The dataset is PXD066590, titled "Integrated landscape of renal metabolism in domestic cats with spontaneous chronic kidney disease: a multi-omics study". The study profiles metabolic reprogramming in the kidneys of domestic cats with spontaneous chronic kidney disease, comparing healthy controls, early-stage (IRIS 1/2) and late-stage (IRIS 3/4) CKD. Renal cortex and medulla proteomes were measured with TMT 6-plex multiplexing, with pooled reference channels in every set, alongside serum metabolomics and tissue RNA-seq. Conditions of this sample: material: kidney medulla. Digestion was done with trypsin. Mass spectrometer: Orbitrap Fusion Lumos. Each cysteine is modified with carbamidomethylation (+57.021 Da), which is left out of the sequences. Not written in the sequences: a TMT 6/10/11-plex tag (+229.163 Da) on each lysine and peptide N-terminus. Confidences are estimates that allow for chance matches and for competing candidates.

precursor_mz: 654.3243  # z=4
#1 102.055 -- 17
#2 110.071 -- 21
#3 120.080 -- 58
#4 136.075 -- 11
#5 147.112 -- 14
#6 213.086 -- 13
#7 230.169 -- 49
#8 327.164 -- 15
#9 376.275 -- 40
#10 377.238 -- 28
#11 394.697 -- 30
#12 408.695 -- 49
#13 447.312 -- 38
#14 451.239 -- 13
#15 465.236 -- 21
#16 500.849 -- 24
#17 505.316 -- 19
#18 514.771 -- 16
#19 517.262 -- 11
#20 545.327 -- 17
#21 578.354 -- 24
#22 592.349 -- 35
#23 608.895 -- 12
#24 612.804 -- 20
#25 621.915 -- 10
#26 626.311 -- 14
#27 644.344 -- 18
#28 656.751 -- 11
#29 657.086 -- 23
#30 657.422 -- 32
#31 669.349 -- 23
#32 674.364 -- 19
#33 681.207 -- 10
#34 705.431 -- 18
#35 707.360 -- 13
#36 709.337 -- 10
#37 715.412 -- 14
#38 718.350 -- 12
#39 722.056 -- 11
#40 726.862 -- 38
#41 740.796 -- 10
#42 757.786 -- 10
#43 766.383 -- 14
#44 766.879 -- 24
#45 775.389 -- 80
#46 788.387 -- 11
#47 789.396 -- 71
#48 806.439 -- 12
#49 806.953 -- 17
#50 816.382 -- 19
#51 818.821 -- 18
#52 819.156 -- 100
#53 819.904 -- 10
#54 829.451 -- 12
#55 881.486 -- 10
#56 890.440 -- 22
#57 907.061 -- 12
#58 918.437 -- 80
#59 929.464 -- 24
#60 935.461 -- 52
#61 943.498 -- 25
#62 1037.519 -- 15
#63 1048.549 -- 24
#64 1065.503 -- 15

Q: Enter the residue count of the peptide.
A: It has 19 residues.

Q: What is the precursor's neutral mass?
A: 2613.268 Da [(m/z − 1.00728) × 4].

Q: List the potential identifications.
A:
1. FPAEDEFPDLSGHNNHMAK (prob. 99%)

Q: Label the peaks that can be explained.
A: 102.055: imm E, 110.071: imm H, 120.080: imm F, 213.086: int. PD, 230.169: whole tag, 376.275: y(1), 377.238: b(1), 447.312: y(2), 517.262: y(12)+++, 545.327: b(3), 578.354: y(3), 612.804: y(9)++, 669.349: y(10)++, 674.364: b(4), 715.412: y(4), 718.350: y(11)-NH3++, 726.862: y(11)++, 766.383: y(12)-H2O++, 766.879: y(12)-NH3++, 775.389: y(12)++, 789.396: b(5), 829.451: y(5), 890.440: a(6), 918.437: b(6), 943.498: y(6), 1065.503: b(7)

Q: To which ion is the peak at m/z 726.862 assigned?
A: m/z 726.862 is due to y(11)++, that is, the last 11 residues (DLSGHNNHMAK), charge 2+.

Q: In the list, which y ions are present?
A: y1, y2, y3, y4, y5, y6, y9, y10, y11 and y12.

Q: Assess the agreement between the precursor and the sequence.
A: Calculation gives m/z 654.3245, hence an error of -0.3 ppm.

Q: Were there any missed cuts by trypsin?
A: No.